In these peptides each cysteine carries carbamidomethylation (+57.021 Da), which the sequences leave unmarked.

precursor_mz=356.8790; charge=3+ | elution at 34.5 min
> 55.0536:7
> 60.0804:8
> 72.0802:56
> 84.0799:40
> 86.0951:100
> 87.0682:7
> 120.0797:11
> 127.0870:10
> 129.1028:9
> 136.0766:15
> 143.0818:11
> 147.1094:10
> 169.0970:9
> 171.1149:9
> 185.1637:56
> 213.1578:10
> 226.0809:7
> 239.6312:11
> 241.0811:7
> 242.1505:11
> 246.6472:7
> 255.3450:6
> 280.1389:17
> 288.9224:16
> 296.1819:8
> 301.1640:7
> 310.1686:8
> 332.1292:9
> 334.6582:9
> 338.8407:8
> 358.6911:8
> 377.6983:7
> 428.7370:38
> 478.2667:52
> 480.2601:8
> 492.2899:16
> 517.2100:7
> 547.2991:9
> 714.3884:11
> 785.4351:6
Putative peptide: IVAAHVPAYK
Certainty: 99%
Close rivals: none in contention
Mods: none
Chemical formula: C51H81N13O12
Mass error: +2.2 ppm
Bond coverage: 7 of 9
Taxon: Haloferax mediterranei
Observed mass: 1067.615 Da
Residues whose order the peaks leave open: I1-V2, P7-A8
Identified fragments:
72.0802  imm. V
84.0799  imm. K-NH3
86.0951  imm. L/I
129.1028  y1-H2O
136.0766  imm. Y
143.0818  internal AA
147.1094  y1
169.0970  internal PA
185.1637  a2
213.1578  b2
239.6312  y4^2+
242.1505  internal VAA
246.6472  b5^2+
280.1389  internal AAH
296.1819  b6^2+
310.1686  y2
428.7370  y8^2+
478.2667  y4
492.2899  b5
714.3884  y6
785.4351  y7

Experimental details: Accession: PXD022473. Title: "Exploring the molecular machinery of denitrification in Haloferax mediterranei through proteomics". The sample was prepared from Haloferax mediterranei ATCC 33500. Sample details: strain: R-4 (ATCC 33500); material: membrane fraction (detergent micelles); genotype: wild type; treatment: anaerobic with 50 mM nitrate (denitrifying); time: 6 days anaerobic incubation; medium: 20% salt water with 0.5% yeast extract; extract: Triton X-100 solubilised membrane proteins; method: reversed-phase peptide LC, positive ESI QTOF, Auto MS/MS. The protease used was trypsin. For these spectra the fragmentation method was CID.